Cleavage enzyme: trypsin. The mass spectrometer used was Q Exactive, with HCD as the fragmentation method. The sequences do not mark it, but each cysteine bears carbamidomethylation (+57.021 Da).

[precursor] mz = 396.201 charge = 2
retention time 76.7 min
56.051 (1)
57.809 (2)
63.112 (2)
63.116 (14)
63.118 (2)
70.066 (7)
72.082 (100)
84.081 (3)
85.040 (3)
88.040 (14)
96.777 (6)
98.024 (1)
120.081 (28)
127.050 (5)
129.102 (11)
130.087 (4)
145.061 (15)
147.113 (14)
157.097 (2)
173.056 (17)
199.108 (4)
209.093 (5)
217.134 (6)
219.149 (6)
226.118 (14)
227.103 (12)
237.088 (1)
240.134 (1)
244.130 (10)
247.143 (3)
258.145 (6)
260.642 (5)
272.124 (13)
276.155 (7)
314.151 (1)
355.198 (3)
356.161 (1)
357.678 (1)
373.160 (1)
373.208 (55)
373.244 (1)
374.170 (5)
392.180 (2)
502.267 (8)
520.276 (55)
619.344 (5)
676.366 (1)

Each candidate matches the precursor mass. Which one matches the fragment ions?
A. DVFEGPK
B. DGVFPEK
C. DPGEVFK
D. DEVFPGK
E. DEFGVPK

Option B: DGVFPEK. Matched b and y ions stand at 2 for A, 9 for B, 2 for C, 2 for D and 2 for E.

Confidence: 99%
Fragment matches: {"V immonium": 72.082, "y3": 373.208, "y4": 520.276, "F immonium": 120.081, "b2": 173.056, "a2": 145.061, "y1": 147.113, "a1": 88.040, "b3": 272.124, "internal PE": 227.103, "y1-H2O": 129.102, "a3": 244.130, "y4-H2O": 502.267, "y2": 276.155, "P immonium": 70.066, "internal VF-CO": 219.149, "y2-H2O": 258.145, "internal PE-H2O": 209.093, "y5": 619.344, "internal FPE": 374.170, "y4++": 260.642, "y1-NH3": 130.087, "internal PE-CO": 199.108, "y3-H2O": 355.198, "K-NH3 immonium": 84.081, "internal VF": 247.143, "internal GV": 157.097, "y6": 676.366, "internal FPE-H2O": 356.161}